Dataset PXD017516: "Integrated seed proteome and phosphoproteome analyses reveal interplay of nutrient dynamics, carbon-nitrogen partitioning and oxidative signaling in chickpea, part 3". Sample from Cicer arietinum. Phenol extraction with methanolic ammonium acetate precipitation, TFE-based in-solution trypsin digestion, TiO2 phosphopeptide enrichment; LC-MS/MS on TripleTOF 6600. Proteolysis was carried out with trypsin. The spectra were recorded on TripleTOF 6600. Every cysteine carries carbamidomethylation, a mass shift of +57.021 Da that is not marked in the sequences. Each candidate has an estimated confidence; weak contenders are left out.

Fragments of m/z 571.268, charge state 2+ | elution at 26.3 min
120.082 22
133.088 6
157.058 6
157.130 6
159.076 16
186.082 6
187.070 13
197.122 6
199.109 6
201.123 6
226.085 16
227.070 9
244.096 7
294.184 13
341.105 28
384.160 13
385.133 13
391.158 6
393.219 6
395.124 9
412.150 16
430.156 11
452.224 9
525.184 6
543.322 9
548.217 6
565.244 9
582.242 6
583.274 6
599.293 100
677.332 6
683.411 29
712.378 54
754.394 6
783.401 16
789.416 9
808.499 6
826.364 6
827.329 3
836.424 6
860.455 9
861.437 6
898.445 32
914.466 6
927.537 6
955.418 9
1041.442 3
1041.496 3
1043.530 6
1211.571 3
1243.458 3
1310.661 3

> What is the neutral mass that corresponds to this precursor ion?
(m/z − 1.00728) × 2 = 1140.521 Da.

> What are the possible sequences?
ENDAIFNYR
Confidence in the match: very strong, 99%
Also possible: n/a

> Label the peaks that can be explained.
452.224: y3; 599.293: y4; 712.378: y5; 898.445: y7; 244.096: b2; 430.156: b4; 226.085: b2-H2O; 227.070: b2-NH3; 341.105: b3-H2O; 412.150: b4-H2O; 159.076: internal DA-CO; 187.070: internal DA; 120.082: immonium F

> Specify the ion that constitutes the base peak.
That's y4 at m/z 599.293, in other words the last 4 residues (FNYR), charge 1+.

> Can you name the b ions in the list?
b2 and b4.

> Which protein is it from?
Uncharacterized protein LOC101513878 (LOC101513878, A0A1S2XQT3), residues 344 to 352.

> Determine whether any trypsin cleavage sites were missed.
None.